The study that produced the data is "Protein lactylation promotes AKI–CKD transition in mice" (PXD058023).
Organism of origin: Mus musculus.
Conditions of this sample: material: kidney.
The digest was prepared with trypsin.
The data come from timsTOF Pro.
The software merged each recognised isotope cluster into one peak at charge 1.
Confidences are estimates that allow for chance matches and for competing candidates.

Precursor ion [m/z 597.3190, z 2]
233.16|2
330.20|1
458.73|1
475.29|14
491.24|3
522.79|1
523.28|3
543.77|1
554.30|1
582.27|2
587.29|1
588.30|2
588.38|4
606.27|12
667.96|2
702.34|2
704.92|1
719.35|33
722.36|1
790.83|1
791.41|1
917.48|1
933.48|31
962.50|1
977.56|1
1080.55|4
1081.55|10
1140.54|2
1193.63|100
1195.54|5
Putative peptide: IFK[hydroxyisobutyryl]IDQMGR
Conf.: 0.90
Alternatives: none found
Formula: C53H88N14O15S
Monoisotopic mass: 1192.6274 Da
Error: -3.3 ppm
Intensity explained: 84%
Bonds covered: 6 of 8
Measured neutral mass: 1192.623 Da
Stretches of unproven order: Q6-M7, G8-R9
Peak annotations:
491.24 → y_4
606.27 → y_5
719.35 → y_6
933.48 → y_7
1080.55 → y_8
475.29 → b_3
588.38 → b_4
962.50 → b_7
458.73 → y_7-NH3++
233.16 → a_2
1193.63 → p